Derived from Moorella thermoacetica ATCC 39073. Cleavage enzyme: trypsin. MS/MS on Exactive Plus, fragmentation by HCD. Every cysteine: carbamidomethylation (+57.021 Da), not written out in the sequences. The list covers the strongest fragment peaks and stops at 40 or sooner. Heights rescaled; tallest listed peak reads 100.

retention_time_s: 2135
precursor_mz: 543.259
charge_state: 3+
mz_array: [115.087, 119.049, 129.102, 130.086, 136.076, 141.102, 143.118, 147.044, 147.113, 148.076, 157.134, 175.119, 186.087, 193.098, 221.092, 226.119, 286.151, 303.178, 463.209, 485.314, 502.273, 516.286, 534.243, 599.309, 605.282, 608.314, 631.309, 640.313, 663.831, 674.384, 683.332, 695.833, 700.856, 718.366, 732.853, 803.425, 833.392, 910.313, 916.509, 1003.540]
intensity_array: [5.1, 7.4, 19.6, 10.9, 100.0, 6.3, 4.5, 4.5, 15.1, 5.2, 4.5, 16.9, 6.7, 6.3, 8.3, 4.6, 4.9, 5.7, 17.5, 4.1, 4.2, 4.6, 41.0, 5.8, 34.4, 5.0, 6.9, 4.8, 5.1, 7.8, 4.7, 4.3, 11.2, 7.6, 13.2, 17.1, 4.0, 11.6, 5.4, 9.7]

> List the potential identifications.
YGQEM(+15.99)SIEERLEK (0.99)

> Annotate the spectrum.
147.11 = y_1 | 674.38 = y_5 | 803.43 = y_6 | 916.51 = y_7 | 1003.54 = y_8 | 502.27 = y_8²⁺ | 640.31 = y_10²⁺ | 732.85 = y_12²⁺ | 221.09 = b_2 | 129.10 = y_1-H2O | 130.09 = y_1-NH3 | 608.31 = y_10-CH4SO²⁺ | 631.31 = y_10-H2O²⁺ | 695.83 = y_11-NH3²⁺ | 700.86 = y_12-CH4SO²⁺ | 193.10 = a_2 | 186.09 = internal GQ | 286.15 = internal ER | 136.08 = Y immonium

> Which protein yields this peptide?
Xylose isomerase (Moth_2026, Q2RGW7), residues 47 to 59.

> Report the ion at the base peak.
Peak m/z 136.076 -> Y immonium: the immonium ion of tyrosine.

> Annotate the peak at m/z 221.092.
m/z 221.092 is due to b_2, that is, the first 2 residues (YG), charge 1+.

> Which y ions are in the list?
y1, y5, y6, y7, y8, y10 and y12.